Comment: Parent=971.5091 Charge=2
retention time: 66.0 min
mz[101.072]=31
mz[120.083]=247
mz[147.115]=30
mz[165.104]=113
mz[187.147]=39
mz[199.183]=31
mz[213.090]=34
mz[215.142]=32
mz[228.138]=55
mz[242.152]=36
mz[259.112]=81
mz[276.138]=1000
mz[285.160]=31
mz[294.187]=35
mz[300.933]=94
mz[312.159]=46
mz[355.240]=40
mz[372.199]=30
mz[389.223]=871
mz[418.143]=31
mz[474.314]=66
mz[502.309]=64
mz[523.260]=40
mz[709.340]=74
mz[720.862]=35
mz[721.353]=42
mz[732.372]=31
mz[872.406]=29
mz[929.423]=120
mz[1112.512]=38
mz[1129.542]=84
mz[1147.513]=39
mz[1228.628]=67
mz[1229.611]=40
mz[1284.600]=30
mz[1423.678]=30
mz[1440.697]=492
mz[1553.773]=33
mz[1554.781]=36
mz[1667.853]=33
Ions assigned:
ion	m/z
y1	147.115
y2	294.187
y4	523.260
y5	709.340
y6	872.406
y7	929.423
y9	1129.542
y10	1228.628
y12	1440.697
y13	1553.773
b2	276.138
b3	389.223
b4	502.309
y9-NH3	1112.512
y12-NH3	1423.678
b2-NH3	259.112
b3-NH3	372.199
a4	474.314
internal-PD	213.090
internal-QL	242.152
internal-PDV	312.159
internal-QLL	355.240
Imm-Q	101.072
Imm-F	120.083
y13 iso1	1554.781
Suggested sequence: FQLLPDVSIGYWNDFK (99%)
PTMs: none
Chemical formula: C94H132N20O25
Precursor mass error: +18.7 ppm

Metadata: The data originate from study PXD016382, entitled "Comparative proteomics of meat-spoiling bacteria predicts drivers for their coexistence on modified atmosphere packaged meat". The sample: material: bacterial cells; medium: meat simulation medium; time: exponential growth phase. Peptides were generated by digestion with trypsin. MS2 spectra: HCD, acquired on Q Exactive HF-X.